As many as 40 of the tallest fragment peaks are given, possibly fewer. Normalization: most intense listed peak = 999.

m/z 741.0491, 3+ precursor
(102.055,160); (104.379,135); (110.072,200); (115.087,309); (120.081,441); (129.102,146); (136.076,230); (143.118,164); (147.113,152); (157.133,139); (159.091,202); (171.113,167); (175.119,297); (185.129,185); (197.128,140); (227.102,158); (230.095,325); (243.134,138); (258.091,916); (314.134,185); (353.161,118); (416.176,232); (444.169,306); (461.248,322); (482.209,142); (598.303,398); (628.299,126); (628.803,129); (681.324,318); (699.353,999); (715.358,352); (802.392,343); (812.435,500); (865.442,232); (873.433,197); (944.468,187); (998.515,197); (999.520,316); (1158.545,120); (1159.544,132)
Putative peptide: VAPESPQAALALEAASPEAAAEK
Estimated confidence: high, 90%
Close rivals: none found
PTMs: none | Formula: C96H157N25O35 | Theoretical neutral mass: 2220.1274 Da | Error: -0.9 ppm | Bonds covered: 6 of 22 | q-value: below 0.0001 | Observed mass: 2220.125 Da | Order taken from the database: V1-A2, P3-E13, P17-E22
Ions assigned:
  102.055 imm E
  129.102 y1-H2O
  143.118 a2
  147.113 y1
  171.113 b2
  715.358 y7
  802.392 y8
  873.433 y9
  944.468 y10

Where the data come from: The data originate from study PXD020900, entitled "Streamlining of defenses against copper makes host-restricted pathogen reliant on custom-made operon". The sample was prepared from Bordetella bronchiseptica. Conditions of this sample: material: cells; medium: Stainer-Scholte medium. Proteolytic enzyme: trypsin. Instrument: Q Exactive.